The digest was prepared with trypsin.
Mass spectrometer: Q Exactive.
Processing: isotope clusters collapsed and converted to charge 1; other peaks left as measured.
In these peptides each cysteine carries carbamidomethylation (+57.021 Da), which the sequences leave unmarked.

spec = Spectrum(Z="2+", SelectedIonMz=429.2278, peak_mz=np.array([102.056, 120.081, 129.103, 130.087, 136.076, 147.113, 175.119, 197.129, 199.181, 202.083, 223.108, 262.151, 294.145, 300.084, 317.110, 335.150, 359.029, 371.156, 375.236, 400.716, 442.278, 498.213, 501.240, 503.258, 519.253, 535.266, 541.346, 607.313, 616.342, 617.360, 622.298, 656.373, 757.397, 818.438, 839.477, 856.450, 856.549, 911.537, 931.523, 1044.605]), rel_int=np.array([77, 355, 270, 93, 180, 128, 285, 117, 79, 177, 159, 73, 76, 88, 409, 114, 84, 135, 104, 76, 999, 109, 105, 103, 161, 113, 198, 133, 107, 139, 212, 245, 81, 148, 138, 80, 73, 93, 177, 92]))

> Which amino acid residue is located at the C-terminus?
R, arginine.

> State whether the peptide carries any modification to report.
None.

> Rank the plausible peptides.
SNDVPLGR
Certainty: very high

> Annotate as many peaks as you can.
ion	m/z
y1	175.12
b2	202.08
b3-17	300.08
b3	317.11
y4	442.28
y5	541.35
y6	656.37

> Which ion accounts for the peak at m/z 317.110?
m/z 317.110 = b3; the first 3 residues (SND), charge 1+.

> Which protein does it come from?
Uncharacterized protein (Tb04.2H8.1330, D6XFL1), residues 138 to 145.